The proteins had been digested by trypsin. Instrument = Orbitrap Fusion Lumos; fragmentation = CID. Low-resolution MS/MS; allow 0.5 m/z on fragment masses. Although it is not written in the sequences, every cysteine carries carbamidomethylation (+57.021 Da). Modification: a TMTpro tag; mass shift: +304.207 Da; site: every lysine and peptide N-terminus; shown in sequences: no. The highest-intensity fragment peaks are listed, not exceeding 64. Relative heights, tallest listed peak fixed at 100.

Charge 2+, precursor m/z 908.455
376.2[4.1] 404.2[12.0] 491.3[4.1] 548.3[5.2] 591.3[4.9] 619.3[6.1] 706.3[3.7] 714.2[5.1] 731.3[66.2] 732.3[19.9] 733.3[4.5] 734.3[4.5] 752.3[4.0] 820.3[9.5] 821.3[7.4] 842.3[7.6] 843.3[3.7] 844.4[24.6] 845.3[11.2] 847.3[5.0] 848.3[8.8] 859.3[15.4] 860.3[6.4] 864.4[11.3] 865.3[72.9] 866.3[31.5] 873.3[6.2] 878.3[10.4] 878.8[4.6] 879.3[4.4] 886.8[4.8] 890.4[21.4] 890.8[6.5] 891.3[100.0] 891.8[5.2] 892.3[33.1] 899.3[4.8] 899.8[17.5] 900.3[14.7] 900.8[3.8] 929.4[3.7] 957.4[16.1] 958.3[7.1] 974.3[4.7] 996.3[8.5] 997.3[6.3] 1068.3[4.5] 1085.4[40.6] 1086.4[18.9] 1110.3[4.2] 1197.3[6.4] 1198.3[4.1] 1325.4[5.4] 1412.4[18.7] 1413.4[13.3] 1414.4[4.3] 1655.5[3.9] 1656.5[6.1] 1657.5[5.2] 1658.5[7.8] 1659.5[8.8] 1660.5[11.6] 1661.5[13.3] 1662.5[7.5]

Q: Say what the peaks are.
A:
m/z 731.3: y7
m/z 859.3: y8
m/z 996.3: y9
m/z 1110.3: y10
m/z 1197.3: y11
m/z 1325.4: y13
m/z 1412.4: y14
m/z 404.2: b1
m/z 491.3: b2
m/z 548.3: b3
m/z 619.3: b4
m/z 706.3: b5
m/z 820.3: b6
m/z 957.4: b7
m/z 1085.4: b8
m/z 714.2: y7-NH3
m/z 842.3: y8-NH3
m/z 376.2: a1
m/z 591.3: a4
m/z 929.4: a7
m/z 899.3: precursor-H2O++
m/z 900.3: precursor-NH3++
m/z 732.3: y7 isotope
m/z 843.3: y8-NH3 isotope
m/z 860.3: y8 isotope
m/z 958.3: b7 isotope
m/z 997.3: y9 isotope
m/z 1086.4: b8 isotope
m/z 1198.3: y11 isotope
m/z 1413.4: y14 isotope

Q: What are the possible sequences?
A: VSGASNHQPNSNSGR
Confidence: 99%

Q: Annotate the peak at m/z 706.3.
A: mz=706.3; ion=b5; description=the first 5 residues (VSGAS), charge 1+

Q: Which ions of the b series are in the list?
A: b1, b2, b3, b4, b5, b6, b7 and b8.